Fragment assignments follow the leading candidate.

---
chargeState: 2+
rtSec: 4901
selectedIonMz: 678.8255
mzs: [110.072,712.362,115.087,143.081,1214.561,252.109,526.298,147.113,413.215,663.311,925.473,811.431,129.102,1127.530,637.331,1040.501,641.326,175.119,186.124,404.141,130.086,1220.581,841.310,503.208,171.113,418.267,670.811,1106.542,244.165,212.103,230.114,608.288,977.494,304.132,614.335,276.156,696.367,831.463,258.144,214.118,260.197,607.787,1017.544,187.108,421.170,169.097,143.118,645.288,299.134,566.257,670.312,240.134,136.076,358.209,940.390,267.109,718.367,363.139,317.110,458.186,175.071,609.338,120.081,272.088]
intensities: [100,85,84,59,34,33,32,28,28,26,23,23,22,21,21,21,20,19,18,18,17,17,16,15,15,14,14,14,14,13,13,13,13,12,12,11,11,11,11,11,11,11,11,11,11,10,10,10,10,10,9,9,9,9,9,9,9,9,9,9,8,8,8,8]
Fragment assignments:
110.072 → imm. H
115.087 → a1
129.102 → y1-H2O
130.086 → y1-NH3
143.081 → b1
143.118 → int VA-CO
147.113 → y1
171.113 → int VA
175.071 → int SS
186.124 → int NV-CO
212.103 → b2-H2O
214.118 → int NV
230.114 → b2
258.144 → y2-H2O
267.109 → int HE
276.156 → y2
299.134 → b3-H2O
317.110 → int SDN
404.141 → int SSDN
413.215 → y3
526.298 → y4
607.787 → y11(2+)
608.288 → y11(2+) M+1
641.326 → y5
645.288 → b6
670.312 → prec-NH3(2+)
670.811 → prec-NH3(2+) M+1
712.362 → y6
811.431 → y7
925.473 → y8
1040.501 → y9
1127.530 → y10
1214.561 → y11
Candidate peptides:
  (carb)-VSSDNVADLHEK: 0.99
Mods: carbamylation on the N-terminus
Formula: C55H89N17O23
Calculated mass: 1355.6317 Da
Bond coverage: 11 of 11
From protein: Proteasome subunit beta type-5 (PSMB5, P28074)
Protein positions: 246-257
Taxon: Homo sapiens
Residues whose order the peaks leave open: none

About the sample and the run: The sample derives from Homo sapiens. Sample details: material: cell line; strain: SNU119. Proteolysis was carried out with trypsin. Fragmentation used: HCD.